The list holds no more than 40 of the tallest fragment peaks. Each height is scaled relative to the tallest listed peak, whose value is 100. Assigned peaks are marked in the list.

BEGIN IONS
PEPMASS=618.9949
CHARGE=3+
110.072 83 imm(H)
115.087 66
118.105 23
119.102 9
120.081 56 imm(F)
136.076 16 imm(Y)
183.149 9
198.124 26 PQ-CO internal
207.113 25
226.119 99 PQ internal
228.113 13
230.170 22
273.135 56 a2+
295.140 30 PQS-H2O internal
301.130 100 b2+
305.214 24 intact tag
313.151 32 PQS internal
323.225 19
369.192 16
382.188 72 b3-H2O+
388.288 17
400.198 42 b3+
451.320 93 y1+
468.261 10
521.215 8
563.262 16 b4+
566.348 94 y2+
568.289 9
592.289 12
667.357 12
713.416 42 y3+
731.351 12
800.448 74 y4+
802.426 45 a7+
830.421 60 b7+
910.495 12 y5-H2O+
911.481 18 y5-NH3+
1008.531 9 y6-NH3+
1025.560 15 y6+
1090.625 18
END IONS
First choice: HYVYGPLPQSFDK(+304.21) [99%]
Modifications: a TMTpro tag on K13 | Chemical formula: C82[13C]7H128N18[15N]2O23 | Calculated monoisotopic mass: 1853.9637 Da | Precursor mass error: -0.4 ppm | Intensity explained: 79% | Backbone bonds with an ion: 8 of 12 | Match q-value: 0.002 | Species: Homo sapiens | Precursor neutral mass: 1853.963 Da

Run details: The sample was sourced from Homo sapiens. Digest: trypsin. The instrument was Q Exactive HF-X. Multiply charged fragments may be listed at their singly charged m/z, since the data were charge-deconvoluted.